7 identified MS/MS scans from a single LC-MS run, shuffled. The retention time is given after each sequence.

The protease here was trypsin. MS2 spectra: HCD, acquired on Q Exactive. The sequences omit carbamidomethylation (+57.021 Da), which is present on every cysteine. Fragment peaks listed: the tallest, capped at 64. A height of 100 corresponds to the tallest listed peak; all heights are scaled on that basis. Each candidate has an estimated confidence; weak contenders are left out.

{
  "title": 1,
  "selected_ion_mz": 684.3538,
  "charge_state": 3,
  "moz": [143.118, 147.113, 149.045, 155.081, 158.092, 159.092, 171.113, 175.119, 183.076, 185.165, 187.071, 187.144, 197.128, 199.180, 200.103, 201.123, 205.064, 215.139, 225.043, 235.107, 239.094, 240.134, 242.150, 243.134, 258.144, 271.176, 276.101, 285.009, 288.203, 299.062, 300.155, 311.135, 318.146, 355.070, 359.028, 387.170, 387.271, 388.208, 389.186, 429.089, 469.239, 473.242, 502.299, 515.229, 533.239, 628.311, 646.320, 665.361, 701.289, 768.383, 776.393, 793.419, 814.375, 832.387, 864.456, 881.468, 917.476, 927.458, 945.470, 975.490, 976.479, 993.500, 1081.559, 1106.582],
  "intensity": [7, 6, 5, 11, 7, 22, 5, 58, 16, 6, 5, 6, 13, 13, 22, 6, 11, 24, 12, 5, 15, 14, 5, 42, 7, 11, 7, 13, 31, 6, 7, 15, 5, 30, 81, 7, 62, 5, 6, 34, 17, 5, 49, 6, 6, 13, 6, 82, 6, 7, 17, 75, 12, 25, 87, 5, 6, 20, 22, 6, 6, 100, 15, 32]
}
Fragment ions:
* 175.12 = y1+ +R
* 288.20 = y2+ +L
* 387.27 = y3+ +V
* 502.30 = y4+ +D
* 665.36 = y5+ +Y
* 793.42 = y6+ +Q
* 864.46 = y7+ +A
* 993.50 = y8+ +E
* 1106.58 = y9+ +L
* 258.14 = b3+ +GSL
* 533.24 = b6+ +M[Oxidation]GA
* 646.32 = b7+ +I
* 832.39 = b9+ +EG
* 945.47 = b10+ +L
* 158.09 = y1-NH3+
* 271.18 = y2-NH3+
* 776.39 = y6-NH3+
* 388.21 = y6-H2O++
* 975.49 = y8-H2O+
* 976.48 = y8-NH3+
* 240.13 = b3-H2O+
* 387.17 = b4-H2O+
* 469.24 = b6-CH4SO+
* 515.23 = b6-H2O+
* 628.31 = b7-H2O+
* 768.38 = b9-CH4SO+
* 814.38 = b9-H2O+
* 881.47 = b10-CH4SO+
* 927.46 = b10-H2O+
* 917.48 = a10+
* 143.12 = internal GL-CO
* 171.11 = internal GL
* 187.07 = internal EG
* 200.10 = internal AQ
* 201.12 = internal SL
* 205.06 = internal M[Oxidation]G
* 215.14 = internal IE-CO
* 242.15 = internal GAI
* 243.13 = internal IE
* 276.10 = internal M[Oxidation]GA
* 300.16 = internal IEG
* 318.15 = internal LM[Oxidation]G
* 389.19 = internal LM[Oxidation]GA
Proposed sequence: GSLM[Oxidation]GAIEGLLEAQYDVLR
Estimated probability: 99%
tR = 62.2 min

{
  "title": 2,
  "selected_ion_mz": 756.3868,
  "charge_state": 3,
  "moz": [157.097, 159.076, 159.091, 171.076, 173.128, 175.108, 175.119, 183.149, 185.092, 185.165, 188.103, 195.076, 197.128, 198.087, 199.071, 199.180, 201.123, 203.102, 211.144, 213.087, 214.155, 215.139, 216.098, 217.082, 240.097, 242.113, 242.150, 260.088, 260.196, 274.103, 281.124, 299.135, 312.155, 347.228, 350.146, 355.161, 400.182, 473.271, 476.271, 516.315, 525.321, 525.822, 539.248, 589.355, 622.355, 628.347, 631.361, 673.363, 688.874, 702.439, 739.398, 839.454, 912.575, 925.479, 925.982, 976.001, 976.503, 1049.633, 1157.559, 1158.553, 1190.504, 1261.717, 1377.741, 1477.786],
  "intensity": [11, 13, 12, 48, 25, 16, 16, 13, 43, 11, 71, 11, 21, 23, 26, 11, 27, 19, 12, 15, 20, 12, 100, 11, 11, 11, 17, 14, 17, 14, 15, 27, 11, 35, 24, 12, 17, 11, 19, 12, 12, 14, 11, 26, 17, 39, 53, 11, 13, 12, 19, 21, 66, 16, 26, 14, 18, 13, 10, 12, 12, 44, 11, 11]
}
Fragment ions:
* 260.20 = y2+ +LK
* 347.23 = y3+ +S
* 476.27 = y4+ +E
* 589.36 = y5+ +L
* 702.44 = y6+ +I
* 912.58 = y8+ +PL
* 1049.63 = y9+ +H
* 525.32 = y9++
* 1261.72 = y11+ +PD
* 631.36 = y11++
* 688.87 = y12++ +D
* 1477.79 = y13+ +T
* 739.40 = y13++
* 839.45 = y15++ +SL
* 925.48 = y17++ +GD
* 976.00 = y18++ +T
* 216.10 = b2+ +NT
* 516.32 = y9-H2O++
* 622.36 = y11-H2O++
* 198.09 = b2-H2O+
* 199.07 = b2-NH3+
* 299.14 = b3-H2O+
* 400.18 = b4-H2O+
* 188.10 = a2+
* 159.08 = internal TG
* 173.13 = internal SL-CO
* 175.11 = internal TT-CO
* 183.15 = internal PL-CO
* 185.09 = internal DP-CO
* 197.13 = internal LT-H2O
* 201.12 = internal SL
* 203.10 = internal TT
* 211.14 = internal PL
* 213.09 = internal DP
* 215.14 = internal LT
* 217.08 = internal TD
* 260.09 = internal GDS
* 274.10 = internal TGD
* 350.15 = internal PDH
* 673.36 = internal PDHPLI
* 525.82 = y9++ 13C
* 925.98 = y17++ 13C
* 976.50 = y18++ 13C
Proposed sequence: NTTTGDSLTDPDHPLILESLK
Estimated probability: 99%
tR = 31.1 min

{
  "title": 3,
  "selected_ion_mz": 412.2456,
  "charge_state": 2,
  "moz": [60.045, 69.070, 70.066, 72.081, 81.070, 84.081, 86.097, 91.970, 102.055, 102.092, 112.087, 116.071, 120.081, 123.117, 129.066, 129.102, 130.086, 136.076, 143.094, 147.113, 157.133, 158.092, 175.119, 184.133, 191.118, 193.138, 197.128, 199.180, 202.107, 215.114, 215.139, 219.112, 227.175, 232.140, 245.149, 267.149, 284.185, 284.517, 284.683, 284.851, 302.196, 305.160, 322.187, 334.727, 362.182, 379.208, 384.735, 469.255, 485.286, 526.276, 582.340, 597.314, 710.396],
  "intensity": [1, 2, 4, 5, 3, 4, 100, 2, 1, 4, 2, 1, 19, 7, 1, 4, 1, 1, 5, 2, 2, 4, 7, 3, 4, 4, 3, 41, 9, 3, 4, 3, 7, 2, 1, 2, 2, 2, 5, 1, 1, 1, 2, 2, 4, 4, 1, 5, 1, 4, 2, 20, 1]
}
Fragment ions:
* 175.12 = y1+ +R
* 232.14 = y2+ +G
* 379.21 = y3+ +F
* 526.28 = y4+ +F
* 597.31 = y5+ +A
* 710.40 = y6+ +I
* 227.18 = b2+ +LI
* 158.09 = y1-NH3+
* 215.11 = y2-NH3+
* 362.18 = y3-NH3+
* 199.18 = a2+
* 191.12 = internal AF-CO
* 219.11 = internal AF
* 86.10 = imm(L/I)
* 112.09 = imm(R-NH3)
* 120.08 = imm(F)
Proposed sequence: LIAFFGR
Estimated probability: 95%
tR = 29.7 min

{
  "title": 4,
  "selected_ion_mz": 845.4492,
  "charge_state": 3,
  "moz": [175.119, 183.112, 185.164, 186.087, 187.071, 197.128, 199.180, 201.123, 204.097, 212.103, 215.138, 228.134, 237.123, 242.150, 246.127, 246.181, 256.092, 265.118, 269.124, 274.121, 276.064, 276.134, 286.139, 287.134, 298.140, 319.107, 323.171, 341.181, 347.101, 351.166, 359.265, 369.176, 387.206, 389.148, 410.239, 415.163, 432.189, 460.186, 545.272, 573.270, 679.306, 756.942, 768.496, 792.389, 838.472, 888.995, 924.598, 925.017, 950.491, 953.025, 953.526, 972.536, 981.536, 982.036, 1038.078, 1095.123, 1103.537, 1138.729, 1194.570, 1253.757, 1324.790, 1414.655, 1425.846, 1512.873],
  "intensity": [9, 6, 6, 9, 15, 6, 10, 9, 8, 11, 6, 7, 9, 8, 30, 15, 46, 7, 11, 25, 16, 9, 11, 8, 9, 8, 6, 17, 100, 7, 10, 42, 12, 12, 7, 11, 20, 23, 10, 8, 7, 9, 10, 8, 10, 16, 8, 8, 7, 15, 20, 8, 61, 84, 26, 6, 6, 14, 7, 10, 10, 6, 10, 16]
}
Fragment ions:
* 246.18 = y2+ +VK
* 359.27 = y3+ +L
* 768.50 = y7+
* 924.60 = y8+ +R
* 1138.73 = y10+ +TI
* 1253.76 = y11+ +D
* 1324.79 = y12+ +A
* 1425.85 = y13+ +T
* 1512.87 = y14+ +S
* 756.94 = y14++
* 838.47 = y15++ +Y
* 889.00 = y16++ +T
* 953.03 = y18++ +GA
* 981.54 = y19++ +G
* 1038.08 = y20++ +L
* 187.07 = b2+ +AD
* 347.10 = b3+ +C
* 460.19 = b4+ +L
* 573.27 = b5+ +L
* 972.54 = y19-H2O++
* 319.11 = a3+
* 432.19 = a4+
* 545.27 = a5+
* 186.09 = internal GGA
* 197.13 = internal TI-H2O
* 215.14 = internal TI
* 228.13 = internal LGG
* 237.12 = internal TY-CO
* 242.15 = internal LQ
* 246.13 = internal CL-CO
* 265.12 = internal TY
* 274.12 = internal CL
* 276.06 = internal DC
* 287.13 = internal GGAT
* 387.21 = internal CLL
* 389.15 = internal DCL
* 410.24 = internal PALQ
* 953.53 = y18++ 13C
* 982.04 = y19++ 13C
Proposed sequence: ADCLLGGATYSTADTIRPALQLVK
Estimated probability: 99%
tR = 37.3 min

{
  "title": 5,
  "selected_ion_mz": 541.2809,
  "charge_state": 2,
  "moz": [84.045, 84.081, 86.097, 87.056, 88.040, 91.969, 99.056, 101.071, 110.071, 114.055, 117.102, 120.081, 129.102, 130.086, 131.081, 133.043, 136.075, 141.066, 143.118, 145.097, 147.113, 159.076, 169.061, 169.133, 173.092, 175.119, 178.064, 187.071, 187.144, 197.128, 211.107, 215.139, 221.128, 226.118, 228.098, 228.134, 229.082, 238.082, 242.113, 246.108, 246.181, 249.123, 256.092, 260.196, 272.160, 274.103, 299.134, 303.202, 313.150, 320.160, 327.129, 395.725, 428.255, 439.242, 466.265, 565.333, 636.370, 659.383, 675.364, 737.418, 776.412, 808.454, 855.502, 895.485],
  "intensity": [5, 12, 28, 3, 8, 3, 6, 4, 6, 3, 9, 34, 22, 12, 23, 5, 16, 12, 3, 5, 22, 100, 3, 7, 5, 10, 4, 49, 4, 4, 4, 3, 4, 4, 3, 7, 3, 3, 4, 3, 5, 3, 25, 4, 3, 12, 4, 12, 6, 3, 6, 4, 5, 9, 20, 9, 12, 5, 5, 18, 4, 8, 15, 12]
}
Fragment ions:
* 147.11 = y1+ +K
* 246.18 = y2+ +V
* 303.20 = y3+ +G
* 466.27 = y4+ +Y
* 565.33 = y5+ +V
* 636.37 = y6+ +A
* 737.42 = y7+ +T
* 808.45 = y8+ +A
* 895.49 = y9+ +S
* 187.07 = b2+ +DA
* 274.10 = b3+ +S
* 129.10 = y1-H2O+
* 130.09 = y1-NH3+
* 395.73 = y8-H2O++
* 439.24 = y9-H2O++
* 169.06 = b2-H2O+
* 256.09 = b3-H2O+
* 327.13 = b4-H2O+
* 88.04 = a1+
* 159.08 = a2+
* 246.11 = a3+
* 145.10 = internal AT-CO
* 173.09 = internal AT
* 272.16 = internal TAV
* 320.16 = internal VYG
* 84.08 = imm(K-NH3)
* 136.08 = imm(Y)
Proposed sequence: DASATAVYGVK
Estimated probability: 99%
tR = 14.5 min

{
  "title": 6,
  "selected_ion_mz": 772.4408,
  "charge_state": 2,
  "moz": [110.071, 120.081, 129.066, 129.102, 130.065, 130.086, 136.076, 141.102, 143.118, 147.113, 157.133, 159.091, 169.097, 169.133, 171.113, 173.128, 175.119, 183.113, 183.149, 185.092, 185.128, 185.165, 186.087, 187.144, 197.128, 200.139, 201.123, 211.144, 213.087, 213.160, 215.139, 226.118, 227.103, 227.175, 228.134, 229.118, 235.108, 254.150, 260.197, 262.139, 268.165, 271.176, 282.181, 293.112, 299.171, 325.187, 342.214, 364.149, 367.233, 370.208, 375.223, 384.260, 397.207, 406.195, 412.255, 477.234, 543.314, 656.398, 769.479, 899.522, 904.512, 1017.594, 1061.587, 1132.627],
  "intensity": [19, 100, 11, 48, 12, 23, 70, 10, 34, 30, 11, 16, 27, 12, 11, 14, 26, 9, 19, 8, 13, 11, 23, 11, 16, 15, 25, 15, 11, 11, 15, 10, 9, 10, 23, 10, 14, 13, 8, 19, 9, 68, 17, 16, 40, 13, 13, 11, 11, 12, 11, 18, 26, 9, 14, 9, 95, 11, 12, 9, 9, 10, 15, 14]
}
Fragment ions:
* 147.11 = y1+ +K
* 262.14 = y2+ +D
* 375.22 = y3+ +L
* 543.31 = y5+ +PA
* 656.40 = y6+ +L
* 769.48 = y7+ +L
* 1061.59 = y9+ +YE
* 1132.63 = y10+ +A
* 129.07 = b2+ +AG
* 186.09 = b3+ +G
* 299.17 = b4+ +I
* 412.26 = b5+ +L
* 129.10 = y1-H2O+
* 130.09 = y1-NH3+
* 271.18 = a4+
* 384.26 = a5+
* 228.13 = internal GGI
* 282.18 = internal LPA
* 364.15 = internal AYE
* 397.21 = internal PALD
* 406.20 = internal YEL
* 477.23 = internal LAYE
* 136.08 = imm(Y)
Proposed sequence: AGGILAYELLPALDK
Estimated probability: 99%
tR = 48.5 min

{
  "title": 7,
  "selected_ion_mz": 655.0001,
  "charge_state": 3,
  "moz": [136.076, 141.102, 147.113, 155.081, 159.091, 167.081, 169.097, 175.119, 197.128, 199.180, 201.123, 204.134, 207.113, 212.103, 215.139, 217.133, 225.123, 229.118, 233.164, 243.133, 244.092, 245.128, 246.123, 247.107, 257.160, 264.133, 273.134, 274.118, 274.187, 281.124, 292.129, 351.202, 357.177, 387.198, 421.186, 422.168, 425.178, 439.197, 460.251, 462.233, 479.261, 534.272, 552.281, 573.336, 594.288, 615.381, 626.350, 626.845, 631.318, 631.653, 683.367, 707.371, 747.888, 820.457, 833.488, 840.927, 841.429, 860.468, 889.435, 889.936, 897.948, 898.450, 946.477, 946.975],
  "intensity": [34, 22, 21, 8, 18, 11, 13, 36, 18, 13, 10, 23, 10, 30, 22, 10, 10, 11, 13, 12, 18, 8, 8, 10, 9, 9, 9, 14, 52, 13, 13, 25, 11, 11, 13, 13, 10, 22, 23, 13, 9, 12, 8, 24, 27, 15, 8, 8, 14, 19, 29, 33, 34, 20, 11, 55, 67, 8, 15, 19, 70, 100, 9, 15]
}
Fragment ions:
* 175.12 = y1+ +R
* 274.19 = y2+ +V
* 460.25 = y4+ +GE
* 573.34 = y5+ +L
* 833.49 = y7+ +FL
* 626.35 = y10++ +FRD
* 683.37 = y11++ +N
* 747.89 = y12++ +E
* 840.93 = y13++ +W
* 897.95 = y14++ +N
* 946.48 = y15++ +P
* 631.32 = y15+++
* 169.10 = b2+ +AP
* 257.16 = y2-NH3+
* 889.44 = y14-NH3++
* 141.10 = a2+
* 159.09 = imm(W)
* 631.65 = y15+++ 13C
* 841.43 = y13++ 13C
* 889.94 = y14-NH3++ 13C
* 898.45 = y14++ 13C
* 946.98 = y15++ 13C
Proposed sequence: APNWENFRDFLLGEVR
Estimated probability: 99%
tR = 49.5 min